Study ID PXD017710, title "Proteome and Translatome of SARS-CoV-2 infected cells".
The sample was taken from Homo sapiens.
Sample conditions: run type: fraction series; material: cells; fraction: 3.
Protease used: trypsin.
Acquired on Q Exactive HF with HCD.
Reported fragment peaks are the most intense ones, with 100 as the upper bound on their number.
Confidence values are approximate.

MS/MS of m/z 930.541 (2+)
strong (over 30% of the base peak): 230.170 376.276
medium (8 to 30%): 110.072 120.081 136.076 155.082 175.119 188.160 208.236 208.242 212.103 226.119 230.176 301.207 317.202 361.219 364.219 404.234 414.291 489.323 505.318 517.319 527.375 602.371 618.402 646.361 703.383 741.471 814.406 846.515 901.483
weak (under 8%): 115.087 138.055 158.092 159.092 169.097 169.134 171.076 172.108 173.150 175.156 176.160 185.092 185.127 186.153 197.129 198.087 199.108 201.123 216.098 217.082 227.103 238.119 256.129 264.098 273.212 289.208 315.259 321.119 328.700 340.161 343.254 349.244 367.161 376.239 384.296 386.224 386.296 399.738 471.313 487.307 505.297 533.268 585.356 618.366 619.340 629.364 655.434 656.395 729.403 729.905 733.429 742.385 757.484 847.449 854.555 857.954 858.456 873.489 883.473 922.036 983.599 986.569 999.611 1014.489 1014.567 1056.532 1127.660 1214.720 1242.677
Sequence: [+229.1629]-SSLEGPTILDIEK[+229.1629] (near certain)
PTMs: a TMT 6/10/11-plex tag on the N-terminus and a TMT 6/10/11-plex tag on K13
Theoretical neutral mass: 1859.0657 Da
Matched intensity: 44%
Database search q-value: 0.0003
Protein: Cytoplasmic FMR1-interacting protein 1 (CYFIP1, Q7L576)
Residues: 582-594
Order not shown by the fragments: P6-T7
Peak labels: whole tag at 230.170, y1 at 376.276, b2 at 404.234, y3 at 618.402, b4 at 646.361, y2 at 505.318, b3 at 517.319, a3 at 489.323, b5 at 703.383, b1 at 317.202, b7 at 901.483, y5 at 846.515, a4 at 618.366, a2 at 376.239, b10 at 1242.677, b7-H2O at 883.473, a1 at 289.208, y9 at 1214.720, y4 at 733.429, b9 at 1127.660, b2-H2O at 386.224, int. GPT at 256.129, int. GPT-H2O at 238.119, b8 at 1014.567, a7 at 873.489, y2-H2O at 487.307, a8 at 986.569